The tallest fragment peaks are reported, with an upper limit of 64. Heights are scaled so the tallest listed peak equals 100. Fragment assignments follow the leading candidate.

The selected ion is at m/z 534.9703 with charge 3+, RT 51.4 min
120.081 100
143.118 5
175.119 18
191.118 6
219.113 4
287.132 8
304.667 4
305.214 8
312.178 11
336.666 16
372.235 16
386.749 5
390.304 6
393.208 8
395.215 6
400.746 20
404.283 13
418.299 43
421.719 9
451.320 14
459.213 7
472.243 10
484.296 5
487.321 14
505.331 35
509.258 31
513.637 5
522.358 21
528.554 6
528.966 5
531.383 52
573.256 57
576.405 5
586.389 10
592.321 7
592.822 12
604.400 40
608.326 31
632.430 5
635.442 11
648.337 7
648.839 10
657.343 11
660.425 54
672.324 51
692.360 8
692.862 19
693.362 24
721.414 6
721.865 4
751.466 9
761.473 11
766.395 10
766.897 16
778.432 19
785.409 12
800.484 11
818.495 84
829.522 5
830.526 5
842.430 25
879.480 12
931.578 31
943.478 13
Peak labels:
| m/z | ion |
|---|---|
| 175.12 | y1 +R |
| 312.18 | y2 +H |
| 459.21 | y3 +M[Oxidation] |
| 573.26 | y4 +N |
| 287.13 | y4^2+ |
| 672.32 | y5 +V |
| 336.67 | y5^2+ |
| 785.41 | y6 +L |
| 393.21 | y6^2+ |
| 842.43 | y7 +G |
| 421.72 | y7^2+ |
| 943.48 | y8 +T |
| 472.24 | y8^2+ |
| 418.30 | b1 +[TMTpro]-L |
| 531.38 | b2 +L |
| 660.43 | b3 +E |
| 761.47 | b4 +T |
| 818.50 | b5 +G |
| 931.58 | b6 +L |
| 395.22 | y3-CH4SO |
| 509.26 | y4-CH4SO |
| 608.33 | y5-CH4SO |
| 304.67 | y5-CH4SO^2+ |
| 721.41 | y6-CH4SO |
| 778.43 | y7-CH4SO |
| 879.48 | y8-CH4SO |
| 800.48 | b5-H2O |
| 390.30 | a1 |
| 632.43 | a3 |
| 513.64 | precursor-CH4SO^3+ |
| 528.97 | precursor-H2O^3+ |
| 305.21 | cleaved tag |
Best hit: [TMTpro]-LLETGLVNM[Oxidation]HR (0.99)
Mods: a TMTpro tag on the N-terminus and oxidation on M9
Precursor error: +0.4 ppm
Bonds covered: 10 of 10
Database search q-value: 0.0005
From protein: Protein MON2 homolog (Mon2, Q80TL7)
Observed mass: 1601.889 Da
Probably mixed in: [TMTpro]-VTVFAEGC[Carbamidomethyl]HGHLAK[TMTpro] [z=4] - y1 451.32, b2 505.33, y2 522.36, b3 604.40, y3 635.44, b4 751.47, y5 829.52

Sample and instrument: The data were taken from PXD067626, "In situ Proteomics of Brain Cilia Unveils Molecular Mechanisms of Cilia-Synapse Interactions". Taxonomy: Mus musculus. Streptavidin bead enrichment of biotinylated proteins, on-bead trypsin digestion, TMTpro labelling, pooling, high-pH reversed-phase fractionation (6 or 12 fractions); nanoLC on Accucore C18 with FAIMS on Orbitrap Exploris 480 or Ascend, HCD MS2. Experimental condition: extract: streptavidin-enriched biotinylated proteins; fraction: fraction 8. Protease used: trypsin. The fragments were produced by HCD.